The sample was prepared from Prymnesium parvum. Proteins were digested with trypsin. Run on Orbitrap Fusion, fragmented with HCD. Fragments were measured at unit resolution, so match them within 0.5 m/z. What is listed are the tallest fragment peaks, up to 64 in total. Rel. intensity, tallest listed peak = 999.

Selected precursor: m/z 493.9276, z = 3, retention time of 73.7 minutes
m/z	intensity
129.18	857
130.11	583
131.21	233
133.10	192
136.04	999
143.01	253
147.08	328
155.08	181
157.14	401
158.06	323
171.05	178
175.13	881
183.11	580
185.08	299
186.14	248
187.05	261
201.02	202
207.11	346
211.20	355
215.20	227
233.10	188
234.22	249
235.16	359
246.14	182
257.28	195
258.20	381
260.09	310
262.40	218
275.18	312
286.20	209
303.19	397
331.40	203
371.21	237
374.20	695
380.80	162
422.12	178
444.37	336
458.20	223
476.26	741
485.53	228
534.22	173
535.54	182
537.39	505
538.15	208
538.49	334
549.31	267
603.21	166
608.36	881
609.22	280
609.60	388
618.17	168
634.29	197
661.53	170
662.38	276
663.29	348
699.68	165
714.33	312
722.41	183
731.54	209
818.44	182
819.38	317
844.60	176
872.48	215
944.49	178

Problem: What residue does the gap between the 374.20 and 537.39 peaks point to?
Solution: The step is 163.19; tyrosine (Y) has residue mass 163.06 and matches it.

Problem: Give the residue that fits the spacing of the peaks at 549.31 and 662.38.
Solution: The difference is 113.07, which corresponds to leucine or isoleucine (L/I), residue mass 113.08.

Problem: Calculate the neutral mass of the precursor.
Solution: 1478.761 Da, calculated as (m/z − 1.00728) × 3.

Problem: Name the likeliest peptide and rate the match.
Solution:
1. KYPC[+57.0215]IPLAYAAGR, probability 99%

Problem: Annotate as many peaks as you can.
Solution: 136.04 -> Imm-Y | 147.08 -> b2 2+ | 157.14 -> y1-H2O | 175.13 -> y1 | 275.18 -> b4 2+ or b2-NH3 | 286.20 -> y3-NH3 | 303.19 -> y3 | 371.21 -> b3-H2O or b6-H2O 2+ | 374.20 -> y4 | 537.39 -> y5 | 549.31 -> b4 | 608.36 -> y6 | 609.22 -> y6 iso1 | 662.38 -> b5 | 818.44 -> y8 | 872.48 -> b7

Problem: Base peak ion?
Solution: m/z 136.04 is labelled Imm-Y, which refers to the immonium ion of tyrosine.

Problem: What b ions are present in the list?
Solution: b2, b4, b5 and b7.

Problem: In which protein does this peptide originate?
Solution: 1-deoxy-D-xylulose 5-phosphate reductoisomerase, apicoplastic (DXR, B2KJ88), residues 374 to 386 (not unique: other genes encoding it, 1).